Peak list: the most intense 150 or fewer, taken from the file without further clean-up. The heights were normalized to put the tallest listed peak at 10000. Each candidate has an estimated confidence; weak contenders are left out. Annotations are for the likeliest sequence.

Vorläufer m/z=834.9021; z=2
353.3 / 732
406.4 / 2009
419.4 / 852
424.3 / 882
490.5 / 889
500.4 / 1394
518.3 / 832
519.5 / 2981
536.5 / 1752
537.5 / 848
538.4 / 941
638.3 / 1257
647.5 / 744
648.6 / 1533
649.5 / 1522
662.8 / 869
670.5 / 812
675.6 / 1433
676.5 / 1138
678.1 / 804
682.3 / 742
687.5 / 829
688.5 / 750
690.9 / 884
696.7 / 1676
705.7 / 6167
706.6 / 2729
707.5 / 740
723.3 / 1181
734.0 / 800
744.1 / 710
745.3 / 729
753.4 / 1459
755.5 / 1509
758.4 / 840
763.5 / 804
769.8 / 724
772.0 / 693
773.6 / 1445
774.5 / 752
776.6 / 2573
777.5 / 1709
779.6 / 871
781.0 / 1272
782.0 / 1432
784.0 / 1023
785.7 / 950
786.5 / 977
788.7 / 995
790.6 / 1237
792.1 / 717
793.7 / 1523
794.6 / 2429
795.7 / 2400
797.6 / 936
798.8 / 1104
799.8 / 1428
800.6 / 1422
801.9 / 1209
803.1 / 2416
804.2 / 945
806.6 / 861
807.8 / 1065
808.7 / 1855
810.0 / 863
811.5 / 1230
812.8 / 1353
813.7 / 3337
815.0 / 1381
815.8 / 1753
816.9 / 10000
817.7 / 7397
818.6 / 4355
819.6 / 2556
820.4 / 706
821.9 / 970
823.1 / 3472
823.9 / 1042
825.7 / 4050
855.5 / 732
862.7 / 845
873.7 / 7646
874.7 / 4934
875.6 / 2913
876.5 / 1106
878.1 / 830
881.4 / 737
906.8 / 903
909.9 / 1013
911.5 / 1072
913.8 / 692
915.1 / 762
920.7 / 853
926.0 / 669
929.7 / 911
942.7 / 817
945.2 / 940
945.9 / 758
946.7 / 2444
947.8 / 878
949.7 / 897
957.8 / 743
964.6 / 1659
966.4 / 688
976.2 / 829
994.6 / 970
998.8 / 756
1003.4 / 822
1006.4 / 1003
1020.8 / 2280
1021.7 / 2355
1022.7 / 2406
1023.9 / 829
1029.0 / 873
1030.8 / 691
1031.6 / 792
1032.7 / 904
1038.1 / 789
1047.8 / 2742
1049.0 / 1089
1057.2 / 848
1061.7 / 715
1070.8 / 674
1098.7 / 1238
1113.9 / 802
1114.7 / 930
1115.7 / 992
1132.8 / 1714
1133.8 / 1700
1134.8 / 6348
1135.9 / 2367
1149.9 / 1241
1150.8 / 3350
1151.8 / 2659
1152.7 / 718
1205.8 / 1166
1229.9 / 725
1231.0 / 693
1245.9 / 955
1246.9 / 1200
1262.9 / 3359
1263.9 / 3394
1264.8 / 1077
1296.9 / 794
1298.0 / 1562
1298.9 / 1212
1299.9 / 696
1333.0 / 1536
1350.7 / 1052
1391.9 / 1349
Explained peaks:
406.4: y4
519.5: y5
687.5: y6-H2O or y13-H2O^2
696.7: y13^2
705.7: y6
706.6: y6 isotope
818.6: y7
819.6: y7 isotope
825.7: precursor-H2O^2
929.7: y8-NH3
946.7: y8
947.8: y8 isotope
964.6: b9
1047.8: y9
1049.0: y9 isotope
1134.8: y10
1135.9: y10 isotope
1150.8: b10
1151.8: b10 isotope
1205.8: y11
1262.9: y12
1263.9: b11
1264.8: b11 isotope
1391.9: y13
Peptide matches:
1) YNEGASTQLWLSSGR - secure
Modified residues: none; Chemical formula: C72H109N21O25; Theoretical neutral mass: 1667.7903 Da; Precursor mass error: -0.4 ppm; Intensity explained: 27%; Bonds covered: 10 of 14; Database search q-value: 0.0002; Residues whose order the peaks leave open: Y1-N2, S12-R15

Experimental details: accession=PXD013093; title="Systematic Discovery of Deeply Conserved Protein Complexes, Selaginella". Species sampled: Selaginella moellendorffii. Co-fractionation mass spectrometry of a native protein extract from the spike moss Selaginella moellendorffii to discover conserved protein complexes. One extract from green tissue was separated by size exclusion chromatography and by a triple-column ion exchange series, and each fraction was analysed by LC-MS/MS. Conditions of this sample: run type: fraction series; material: green tissue; extract: native protein extract, size exclusion chromatography; fraction: SEC fraction 05. Digestion enzyme: trypsin. Note that the instrument was Orbitrap Fusion Lumos. Fragments were measured at unit resolution, so match them within 0.5 m/z.